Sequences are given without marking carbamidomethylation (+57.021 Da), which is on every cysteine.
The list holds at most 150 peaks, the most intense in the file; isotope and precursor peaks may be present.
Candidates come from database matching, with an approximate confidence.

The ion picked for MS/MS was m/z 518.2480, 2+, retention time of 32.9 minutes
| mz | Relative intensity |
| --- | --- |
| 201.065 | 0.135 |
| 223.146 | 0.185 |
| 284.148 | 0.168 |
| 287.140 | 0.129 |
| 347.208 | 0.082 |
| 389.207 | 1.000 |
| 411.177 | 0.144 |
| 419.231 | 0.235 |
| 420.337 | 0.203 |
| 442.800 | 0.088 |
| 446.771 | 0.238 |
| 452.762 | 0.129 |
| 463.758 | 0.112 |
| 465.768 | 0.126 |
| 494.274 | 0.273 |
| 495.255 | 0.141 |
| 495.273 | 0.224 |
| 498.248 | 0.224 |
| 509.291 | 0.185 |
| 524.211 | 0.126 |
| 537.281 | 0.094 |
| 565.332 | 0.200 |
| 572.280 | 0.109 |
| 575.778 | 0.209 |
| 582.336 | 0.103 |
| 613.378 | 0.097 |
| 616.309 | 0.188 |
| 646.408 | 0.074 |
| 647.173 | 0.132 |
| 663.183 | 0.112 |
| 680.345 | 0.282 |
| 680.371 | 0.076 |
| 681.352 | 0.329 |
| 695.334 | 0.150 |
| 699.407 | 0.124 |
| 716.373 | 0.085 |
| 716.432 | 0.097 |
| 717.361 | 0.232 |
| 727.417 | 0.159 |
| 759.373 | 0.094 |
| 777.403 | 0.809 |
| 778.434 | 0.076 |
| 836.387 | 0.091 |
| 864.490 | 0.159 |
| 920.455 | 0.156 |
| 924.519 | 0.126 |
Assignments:
mz,ion
347.208,y3
389.207,y6^2
494.274,y4
524.211,b4-H2O
680.345,y5
777.403,y6
Candidate: EEPWFTAR 98%
Mods: none
Elemental formula: C48H66N12O14
Theoretical neutral mass: 1034.4821 Da
Bonds covered: 4 of 7
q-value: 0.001
Protein: Glutathione S-transferase (CCNA_02394, A0A0H3C8Y8)
Taxon: Caulobacter vibrioides
Residues the ladder does not order: T6-R8

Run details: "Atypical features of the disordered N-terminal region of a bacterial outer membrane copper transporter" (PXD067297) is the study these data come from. The sample was sourced from Caulobacter vibrioides NA1000. Conditions of this sample: strain: NA1000; medium: PYE. The enzyme used for digestion was trypsin. Tandem mass spectra were obtained on timsTOF Pro.